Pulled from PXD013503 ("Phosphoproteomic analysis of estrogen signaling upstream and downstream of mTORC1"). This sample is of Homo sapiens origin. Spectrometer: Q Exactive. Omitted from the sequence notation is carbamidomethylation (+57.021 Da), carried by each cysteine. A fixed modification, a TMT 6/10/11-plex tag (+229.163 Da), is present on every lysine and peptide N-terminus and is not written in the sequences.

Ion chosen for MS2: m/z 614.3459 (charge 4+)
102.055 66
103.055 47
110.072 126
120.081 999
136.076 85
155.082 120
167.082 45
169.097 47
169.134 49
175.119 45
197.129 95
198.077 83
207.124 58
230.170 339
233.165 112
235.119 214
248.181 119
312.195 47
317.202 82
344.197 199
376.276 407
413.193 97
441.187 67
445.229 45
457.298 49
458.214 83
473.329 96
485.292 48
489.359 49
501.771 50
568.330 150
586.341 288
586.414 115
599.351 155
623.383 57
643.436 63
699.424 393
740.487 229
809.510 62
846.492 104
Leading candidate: SPATIFLTVPGPHS[Phospho]PGPIK [0.99]
Modified residues: phosphorylation on S14
Elemental formula: C106[13C]8H183N24[15N]2O31P
Calculated mass: 2453.3489 Da
Precursor error: +2.3 ppm
Explained intensity: 76%
Bond coverage: 10 of 18
Source protein: Extended synaptotagmin-3 (ESYT3, A0FGR9)
Protein positions: 684-702
Observed mass: 2453.354 Da
Stretches of unproven order: P2-A3, L7-S14
Fragment ions:
* 376.276 = y1
* 489.359 = y2
* 586.414 = y3
* 643.436 = y4
* 740.487 = y5
* 317.202 = b1
* 485.292 = b3
* 586.341 = b4
* 699.424 = b5
* 846.492 = b6
* 809.510 = y6-H3PO4
* 599.351 = y10-H3PO4++
* 568.330 = b4-H2O
* 457.298 = a3
* 155.082 = internal-PG
* 169.097 = internal-PA
* 169.134 = internal-VP-CO
* 197.129 = internal-VP
* 207.124 = internal-PH-CO
* 235.119 = internal-PH
* 110.072 = imm(H)
* 120.081 = imm(F)
* 230.170 = cleaved tag